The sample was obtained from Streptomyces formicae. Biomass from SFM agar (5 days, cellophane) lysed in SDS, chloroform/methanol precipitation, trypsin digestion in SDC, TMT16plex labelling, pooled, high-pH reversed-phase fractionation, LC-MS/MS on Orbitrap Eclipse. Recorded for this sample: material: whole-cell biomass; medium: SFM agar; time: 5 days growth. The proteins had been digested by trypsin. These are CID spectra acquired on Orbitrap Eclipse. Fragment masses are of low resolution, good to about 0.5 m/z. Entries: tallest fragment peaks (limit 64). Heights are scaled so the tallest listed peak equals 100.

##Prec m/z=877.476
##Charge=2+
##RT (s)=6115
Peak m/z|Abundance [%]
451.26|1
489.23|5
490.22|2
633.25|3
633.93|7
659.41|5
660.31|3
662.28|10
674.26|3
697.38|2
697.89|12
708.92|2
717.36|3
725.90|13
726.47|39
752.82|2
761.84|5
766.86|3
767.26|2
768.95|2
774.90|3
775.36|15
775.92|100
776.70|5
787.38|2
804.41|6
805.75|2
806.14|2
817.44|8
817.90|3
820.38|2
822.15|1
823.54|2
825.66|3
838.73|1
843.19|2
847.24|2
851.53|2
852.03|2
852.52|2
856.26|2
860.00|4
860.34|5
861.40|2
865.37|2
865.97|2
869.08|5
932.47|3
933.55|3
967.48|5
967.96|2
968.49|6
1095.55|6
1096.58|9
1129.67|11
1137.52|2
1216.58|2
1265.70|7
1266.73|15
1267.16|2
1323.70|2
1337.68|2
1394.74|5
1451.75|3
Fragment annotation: [(659.41, "y7"), (932.47, "b6"), (1095.55, "b7"), (804.41, "y8-H2O")]
Possible identities:
  [TMTpro]-IANDTLYGLGAGVW: 75%
  none of these: 25%